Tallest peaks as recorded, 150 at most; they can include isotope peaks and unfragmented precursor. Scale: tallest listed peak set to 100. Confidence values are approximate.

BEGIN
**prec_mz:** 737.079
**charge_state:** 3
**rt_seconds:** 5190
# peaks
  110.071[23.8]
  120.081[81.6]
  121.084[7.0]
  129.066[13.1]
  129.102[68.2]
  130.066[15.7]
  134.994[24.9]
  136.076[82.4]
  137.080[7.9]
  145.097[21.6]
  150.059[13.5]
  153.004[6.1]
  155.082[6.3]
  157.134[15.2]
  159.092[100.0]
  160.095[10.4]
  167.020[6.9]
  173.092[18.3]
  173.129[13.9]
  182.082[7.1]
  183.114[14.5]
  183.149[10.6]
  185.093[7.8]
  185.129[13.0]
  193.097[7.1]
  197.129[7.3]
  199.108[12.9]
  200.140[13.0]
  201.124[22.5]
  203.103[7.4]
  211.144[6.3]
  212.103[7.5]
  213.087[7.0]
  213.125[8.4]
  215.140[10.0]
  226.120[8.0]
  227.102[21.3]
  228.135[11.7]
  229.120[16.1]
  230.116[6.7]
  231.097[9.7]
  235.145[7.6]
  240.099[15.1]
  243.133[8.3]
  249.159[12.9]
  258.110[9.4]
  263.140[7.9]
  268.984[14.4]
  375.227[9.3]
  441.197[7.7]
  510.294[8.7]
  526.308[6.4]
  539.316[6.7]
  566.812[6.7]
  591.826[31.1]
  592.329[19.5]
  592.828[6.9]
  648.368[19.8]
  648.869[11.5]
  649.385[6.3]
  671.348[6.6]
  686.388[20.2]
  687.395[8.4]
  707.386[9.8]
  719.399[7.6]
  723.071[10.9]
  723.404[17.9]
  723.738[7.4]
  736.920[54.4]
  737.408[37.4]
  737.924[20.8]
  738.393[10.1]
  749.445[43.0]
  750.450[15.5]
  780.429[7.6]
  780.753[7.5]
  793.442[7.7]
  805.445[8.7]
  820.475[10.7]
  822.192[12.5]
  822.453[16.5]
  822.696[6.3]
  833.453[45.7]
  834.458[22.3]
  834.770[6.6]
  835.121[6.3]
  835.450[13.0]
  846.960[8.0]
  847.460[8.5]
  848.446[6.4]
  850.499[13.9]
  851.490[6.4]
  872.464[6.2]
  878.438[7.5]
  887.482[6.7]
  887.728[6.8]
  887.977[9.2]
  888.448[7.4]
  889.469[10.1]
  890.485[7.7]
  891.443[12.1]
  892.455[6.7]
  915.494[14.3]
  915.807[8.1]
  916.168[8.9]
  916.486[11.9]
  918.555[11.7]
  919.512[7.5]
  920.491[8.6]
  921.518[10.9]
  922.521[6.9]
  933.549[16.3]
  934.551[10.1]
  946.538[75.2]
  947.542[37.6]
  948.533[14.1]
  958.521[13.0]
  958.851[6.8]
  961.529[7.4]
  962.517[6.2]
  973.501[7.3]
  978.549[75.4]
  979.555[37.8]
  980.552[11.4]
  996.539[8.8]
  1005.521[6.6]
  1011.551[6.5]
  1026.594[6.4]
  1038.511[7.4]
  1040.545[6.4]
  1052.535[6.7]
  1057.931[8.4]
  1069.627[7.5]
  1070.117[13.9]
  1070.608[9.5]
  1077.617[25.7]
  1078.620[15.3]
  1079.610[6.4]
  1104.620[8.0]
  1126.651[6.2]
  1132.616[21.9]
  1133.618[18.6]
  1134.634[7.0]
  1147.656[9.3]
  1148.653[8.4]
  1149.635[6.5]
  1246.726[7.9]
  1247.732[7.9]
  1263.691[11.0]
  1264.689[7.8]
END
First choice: RLTDSLFLWVGATPHLRNL
Probability correct: 90%
Mods: none
Molecular formula: C102H161N29O26
Calculated monoisotopic mass: 2208.2168 Da
Explained intensity: 37%
Protein: Proteasome assembly chaperone 4 (PSMG4, Q5JS54)
Taxon: Homo sapiens
Measured neutral mass: 2208.215 Da
Peak assignments:
159.092: Imm-W
120.081: Imm-F
978.549: y9
946.538: b8
833.453: b7
749.445: y6
979.555: y9 13C
947.542: b8 13C
1077.617: y10
110.071: Imm-H
834.458: b7 13C
1132.616: b9
686.388: b6
1133.618: b9 13C
229.120: y2-NH3
750.450: y6 13C
1078.620: y10 13C
850.499: y7
228.135: y2-H2O
980.552: y9 13C2
1263.691: y11
921.518: y8
160.095: Imm-W 13C
375.227: y6²⁺
687.395: b6 13C
1104.620: a9
1264.689: y11 13C
212.103: internal-GAT-H2O
961.529: y9-NH3
121.084: Imm-F 13C
922.521: y8 13C
566.812: b9²⁺
539.316: y10²⁺
230.116: internal-GAT

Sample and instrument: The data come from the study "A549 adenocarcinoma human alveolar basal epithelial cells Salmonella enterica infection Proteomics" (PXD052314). The study covers Escherichia coli and Homo sapiens. The sample: strain: A549; material: cells. The peptides went into the measurement without being digested by a protease. MS instrument: Orbitrap Exploris 480 | fragmentation: HCD.